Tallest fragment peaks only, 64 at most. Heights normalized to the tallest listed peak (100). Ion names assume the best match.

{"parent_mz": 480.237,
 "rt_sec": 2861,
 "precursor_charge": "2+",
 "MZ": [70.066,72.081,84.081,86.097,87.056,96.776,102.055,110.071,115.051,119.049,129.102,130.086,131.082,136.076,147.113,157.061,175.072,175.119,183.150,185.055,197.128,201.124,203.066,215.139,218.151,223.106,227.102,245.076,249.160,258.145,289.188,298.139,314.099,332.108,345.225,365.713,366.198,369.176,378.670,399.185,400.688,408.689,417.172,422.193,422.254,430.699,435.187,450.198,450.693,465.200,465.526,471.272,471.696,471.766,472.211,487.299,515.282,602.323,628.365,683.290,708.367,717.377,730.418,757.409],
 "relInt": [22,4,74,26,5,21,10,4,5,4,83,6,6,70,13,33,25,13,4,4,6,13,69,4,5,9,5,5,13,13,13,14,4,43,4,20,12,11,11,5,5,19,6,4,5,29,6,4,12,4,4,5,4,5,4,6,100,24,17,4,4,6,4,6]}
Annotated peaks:
515.282	y5
129.102	y1-H2O
84.081	K-NH3 immonium
203.066	b2
332.108	b3
86.097	L/I immonium
175.072	a2
70.066	P immonium
628.365	y6
298.139	int(PEA)
201.124	y2-NH3
289.188	y3
147.113	y1
258.145	y5^2+
369.176	int(PEAA)
102.055	E immonium
130.086	y1-NH3
757.409	y7
218.151	y2
185.055	b2-H2O
314.099	b3-H2O
Putative peptide: SDEIPEAAK (0.99)
Modified residues: none
Monoisotopic mass: 958.4607 Da
Matched intensity: 57%
Protein match: Met repressor (metJ, P0A8U8)
Protein positions: 82-90
Observed mass: 958.459 Da
Order taken from the database: S1-D2, P5-E6

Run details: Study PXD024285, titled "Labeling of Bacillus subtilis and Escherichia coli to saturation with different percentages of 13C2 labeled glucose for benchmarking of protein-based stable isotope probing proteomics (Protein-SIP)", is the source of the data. Species listed for the study: Escherichia coli and Bacillus subtilis subsp. subtilis 6051-HGW. Recorded for this sample: strain: K12; material: cells; medium: M9 minimal medium with glucose; treatment: glucose-2-13C labeling; dose: 0% 13C2 glucose (natural abundance). Protease used: trypsin. Fragmentation by HCD; spectra measured on Q Exactive Plus.